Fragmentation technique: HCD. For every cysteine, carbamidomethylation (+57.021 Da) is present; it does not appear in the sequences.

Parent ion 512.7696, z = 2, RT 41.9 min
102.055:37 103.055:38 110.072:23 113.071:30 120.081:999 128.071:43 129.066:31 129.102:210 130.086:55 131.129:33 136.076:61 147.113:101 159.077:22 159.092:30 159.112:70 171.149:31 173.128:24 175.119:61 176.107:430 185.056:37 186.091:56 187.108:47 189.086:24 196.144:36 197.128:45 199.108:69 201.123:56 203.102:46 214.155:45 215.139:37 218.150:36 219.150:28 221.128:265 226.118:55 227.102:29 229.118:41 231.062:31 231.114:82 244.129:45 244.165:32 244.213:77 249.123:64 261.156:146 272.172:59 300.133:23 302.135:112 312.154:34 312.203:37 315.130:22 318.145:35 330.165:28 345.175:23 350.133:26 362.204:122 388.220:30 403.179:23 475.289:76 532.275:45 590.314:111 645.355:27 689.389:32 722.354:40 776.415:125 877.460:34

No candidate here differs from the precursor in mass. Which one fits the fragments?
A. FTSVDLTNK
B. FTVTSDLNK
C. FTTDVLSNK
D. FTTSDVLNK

A (FTSVDLTNK). A count of matched b and y ions gives 9 for A, 5 for B, 5 for C and 5 for D.

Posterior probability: 99%
Peak assignments: 120.081 F immonium; 129.102 y1-H2O; 130.086 y1-NH3; 147.113 y1; 159.112 int. SV-CO; 187.108 int. SV; 189.086 int. TS; 197.128 int. LT-H2O; 201.123 int. DL-CO; 215.139 int. LT; 221.128 a2; 229.118 int. DL; 231.114 b2-H2O; 244.129 y2-NH3; 249.123 b2; 261.156 y2; 302.135 int. SVD; 312.154 int. DLT-H2O; 318.145 b3-H2O; 330.165 int. DLT; 345.175 y3-NH3; 362.204 y3; 475.289 y4; 590.314 y5; 689.389 y6; 776.415 y7; 877.460 y8